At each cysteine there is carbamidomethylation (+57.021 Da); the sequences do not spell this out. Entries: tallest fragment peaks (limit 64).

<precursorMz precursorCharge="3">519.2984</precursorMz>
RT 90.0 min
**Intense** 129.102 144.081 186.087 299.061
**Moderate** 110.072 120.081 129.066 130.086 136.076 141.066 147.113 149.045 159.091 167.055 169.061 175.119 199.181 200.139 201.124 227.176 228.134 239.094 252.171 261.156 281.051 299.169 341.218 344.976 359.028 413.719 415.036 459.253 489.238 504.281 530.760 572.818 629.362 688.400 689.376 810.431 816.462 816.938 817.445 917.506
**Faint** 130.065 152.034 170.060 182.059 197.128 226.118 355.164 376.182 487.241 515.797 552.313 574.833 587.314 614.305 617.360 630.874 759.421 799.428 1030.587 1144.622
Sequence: GQILNLTQALKDNK
Probability: 0.99
Modified residues: none | Calculated mass: 1554.8730 Da | Mass error: +0.3 ppm | Intensity explained: 33% | Bonds covered: 12 of 13 | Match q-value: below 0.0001 | Source protein: Phosphatidylinositol 4-kinase type 2-alpha (Pi4k2a, Q2TBE6) | Species: Mus musculus
Matched peaks:
- y1 +K, 147.113
- y2 +N, 261.156
- y3 +D, 376.182
- y4 +K, 504.281
- y5 +L, 617.360
- y6 +A, 688.400
- y7 +Q, 816.462
- y8 +T, 917.506
- y8++, 459.253
- y9 +L, 1030.587
- y9++, 515.797
- y10 +N, 1144.622
- y10++, 572.818
- y11++ +L, 629.362
- b2 +GQ, 186.087
- b3 +I, 299.169
- y1-H2O, 129.102
- y1-NH3, 130.086
- y7-NH3, 799.428
- b2-NH3, 169.061
- internal ILN, 341.218

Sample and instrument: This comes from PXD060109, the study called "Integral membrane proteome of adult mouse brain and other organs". organism=Mus musculus. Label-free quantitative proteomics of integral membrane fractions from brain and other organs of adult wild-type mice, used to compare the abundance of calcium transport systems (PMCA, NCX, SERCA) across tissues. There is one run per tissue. Protease used: trypsin.